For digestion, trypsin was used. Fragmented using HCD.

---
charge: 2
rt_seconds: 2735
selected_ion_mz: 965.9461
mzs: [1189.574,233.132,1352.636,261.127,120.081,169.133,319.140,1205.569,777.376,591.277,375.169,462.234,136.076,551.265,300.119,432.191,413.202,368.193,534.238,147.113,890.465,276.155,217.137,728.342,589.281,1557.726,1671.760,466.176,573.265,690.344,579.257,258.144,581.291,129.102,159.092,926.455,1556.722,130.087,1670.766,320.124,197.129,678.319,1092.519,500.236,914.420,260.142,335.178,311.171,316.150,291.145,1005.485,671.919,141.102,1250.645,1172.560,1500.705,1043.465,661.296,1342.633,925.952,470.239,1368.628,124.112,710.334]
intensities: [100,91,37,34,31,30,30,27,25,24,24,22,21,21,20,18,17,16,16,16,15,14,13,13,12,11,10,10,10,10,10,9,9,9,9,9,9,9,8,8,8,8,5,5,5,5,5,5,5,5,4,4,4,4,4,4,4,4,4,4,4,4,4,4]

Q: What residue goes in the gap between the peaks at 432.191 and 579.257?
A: Between the peaks lies a gap of 147.066, matching phenylalanine (F), for which the residue mass is 147.068.

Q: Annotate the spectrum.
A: 147.113 y1 | 276.155 y2 | 462.234 y3 | 591.277 y4 | 690.344 y5 | 777.376 y6 | 890.465 y7 | 1005.485 y8 | 1092.519 y9 | 1189.574 y10 | 1352.636 y11 | 1556.722 y13 | 1670.766 y14 | 261.127 b2 | 375.169 b3 | 432.191 b4 | 579.257 b5 | 129.102 y1-H2O | 130.087 y1-NH3 | 258.144 y2-H2O | 573.265 y4-H2O | 197.129 b2-CH4SO | 311.171 b3-CH4SO | 368.193 b4-CH4SO | 678.319 b6-CH4SO | 233.132 a2 | 551.265 a5 | 300.119 internal-PSD | 316.150 internal-SDI | 319.140 internal-NGF | 413.202 internal-PSDI | 500.236 internal-PSDIS | 120.081 immonium F | 136.076 immonium Y | 159.092 immonium W | 1557.726 y13 iso1 | 1671.760 y14 iso1

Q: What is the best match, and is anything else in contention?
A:
#1 M[+15.9949]INGFYPSDISVEWEK [very strong, 99%]

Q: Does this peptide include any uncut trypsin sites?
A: None were missed.

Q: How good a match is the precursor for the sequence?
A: A theoretical m/z of 965.9482 puts the error at -2.2 ppm.